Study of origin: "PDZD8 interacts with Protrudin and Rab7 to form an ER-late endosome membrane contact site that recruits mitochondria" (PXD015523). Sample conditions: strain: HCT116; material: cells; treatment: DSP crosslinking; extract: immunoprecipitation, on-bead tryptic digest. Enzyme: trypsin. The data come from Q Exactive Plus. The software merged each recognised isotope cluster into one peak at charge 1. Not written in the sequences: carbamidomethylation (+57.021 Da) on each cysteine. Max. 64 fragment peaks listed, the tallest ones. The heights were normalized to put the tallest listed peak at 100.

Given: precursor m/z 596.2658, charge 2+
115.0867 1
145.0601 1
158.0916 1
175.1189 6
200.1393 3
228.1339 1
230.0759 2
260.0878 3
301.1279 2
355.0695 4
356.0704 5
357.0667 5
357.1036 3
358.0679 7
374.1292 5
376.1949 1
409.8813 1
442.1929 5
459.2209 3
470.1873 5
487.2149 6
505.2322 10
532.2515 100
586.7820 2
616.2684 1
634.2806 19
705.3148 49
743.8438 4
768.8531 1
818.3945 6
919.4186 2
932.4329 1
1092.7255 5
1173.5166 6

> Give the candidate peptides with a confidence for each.
#1 SGDNLAEENSR, probability 0.99

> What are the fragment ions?
b2+ 145.0601, y1-NH3+ 158.0916, y1+ 175.1189, NL-CO internal 200.1393, NL internal 228.1339, DN internal 230.0759, b3+ 260.0878, b4-NH3+ 357.1036, b4+ 374.1292, y3+ 376.1949, a5+ 459.2209, b5-NH3+ 470.1873, b5+ 487.2149, y4+ 505.2322, y5-H2O+ 616.2684, y5+ 634.2806, y6+ 705.3148, y7+ 818.3945, y8+ 932.4329

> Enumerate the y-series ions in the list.
y1, y3, y4, y5, y6, y7 and y8.

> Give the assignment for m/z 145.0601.
m/z 145.0601 is labelled b2+, which refers to the first 2 residues (SG), charge 1+.

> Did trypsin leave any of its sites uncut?
The peptide contains none.